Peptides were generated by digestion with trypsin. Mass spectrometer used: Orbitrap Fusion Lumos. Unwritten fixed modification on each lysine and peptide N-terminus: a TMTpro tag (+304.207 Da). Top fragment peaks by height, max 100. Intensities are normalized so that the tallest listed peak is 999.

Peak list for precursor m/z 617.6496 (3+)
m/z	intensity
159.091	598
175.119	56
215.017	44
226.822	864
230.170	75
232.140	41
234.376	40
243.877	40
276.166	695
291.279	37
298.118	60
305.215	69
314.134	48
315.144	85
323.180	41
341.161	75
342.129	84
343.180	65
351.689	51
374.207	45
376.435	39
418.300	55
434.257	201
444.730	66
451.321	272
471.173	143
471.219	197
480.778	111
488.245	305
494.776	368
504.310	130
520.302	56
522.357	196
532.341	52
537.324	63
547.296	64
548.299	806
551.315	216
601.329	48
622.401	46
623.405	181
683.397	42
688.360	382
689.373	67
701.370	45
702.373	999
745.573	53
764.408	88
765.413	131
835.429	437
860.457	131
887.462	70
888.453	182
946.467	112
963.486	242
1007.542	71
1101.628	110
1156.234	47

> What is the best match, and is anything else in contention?
1. ENPGWQFSIPDTR [very high, 99%]

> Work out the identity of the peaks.
y1 (175.119) | y2 (276.166) | y4 (488.245) | y5 (601.329) | y6 (688.360) | y7 (835.429) | y8 (963.486) | b1 (434.257) | b2 (548.299) | b4 (702.373) | b5 (888.453) | y4-17 (471.219) | y8-17 (946.467) | a2 (520.302) | a5 (860.457) | int(PDT) (314.134) | int(WQ) (315.144) | int(PGW) (341.161) | immonium W (159.091) | cleaved tag (305.215)

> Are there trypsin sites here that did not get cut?
No missed cleavages.

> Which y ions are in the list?
y1, y2, y4, y5, y6, y7 and y8.